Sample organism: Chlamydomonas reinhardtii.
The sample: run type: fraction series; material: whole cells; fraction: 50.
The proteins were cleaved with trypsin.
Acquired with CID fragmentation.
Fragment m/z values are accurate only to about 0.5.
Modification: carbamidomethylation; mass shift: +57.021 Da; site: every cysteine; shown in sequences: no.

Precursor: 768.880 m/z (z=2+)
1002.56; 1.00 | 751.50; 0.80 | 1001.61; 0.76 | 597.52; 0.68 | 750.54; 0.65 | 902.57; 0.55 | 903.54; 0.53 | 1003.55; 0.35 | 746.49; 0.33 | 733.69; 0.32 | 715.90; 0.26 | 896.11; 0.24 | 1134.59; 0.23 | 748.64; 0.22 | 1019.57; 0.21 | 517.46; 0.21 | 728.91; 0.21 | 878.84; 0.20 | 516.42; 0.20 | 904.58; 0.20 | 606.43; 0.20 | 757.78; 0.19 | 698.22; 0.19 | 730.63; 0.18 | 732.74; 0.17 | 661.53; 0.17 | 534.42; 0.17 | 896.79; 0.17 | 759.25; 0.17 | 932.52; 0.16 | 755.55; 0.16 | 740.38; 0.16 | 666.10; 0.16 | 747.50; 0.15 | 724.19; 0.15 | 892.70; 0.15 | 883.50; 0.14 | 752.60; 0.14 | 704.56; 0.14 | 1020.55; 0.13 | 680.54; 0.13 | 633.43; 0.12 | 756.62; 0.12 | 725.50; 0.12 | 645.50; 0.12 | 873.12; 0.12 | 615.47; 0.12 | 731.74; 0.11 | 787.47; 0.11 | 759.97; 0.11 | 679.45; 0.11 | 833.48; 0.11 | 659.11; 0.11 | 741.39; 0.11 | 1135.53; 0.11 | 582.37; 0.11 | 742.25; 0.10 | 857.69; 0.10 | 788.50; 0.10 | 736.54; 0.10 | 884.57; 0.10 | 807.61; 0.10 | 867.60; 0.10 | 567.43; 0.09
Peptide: STTLDSWTQEQLK (99%)
Modified residues: none
Chemical formula: C66H105N17O25
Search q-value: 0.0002
From protein: Arf-GAP domain-containing protein (CHLRE_17g715350v5, A0A2K3CPX5)
Marked peaks: 517.46 -> y4, 645.50 -> y5, 746.49 -> y6, 747.50 -> y6 M+1, 759.97 -> parent-H2O^2, 932.52 -> y7, 1002.56 -> b9-H2O or y8-NH3, 1019.57 -> y8, 1134.59 -> y9, 1135.53 -> y9 M+1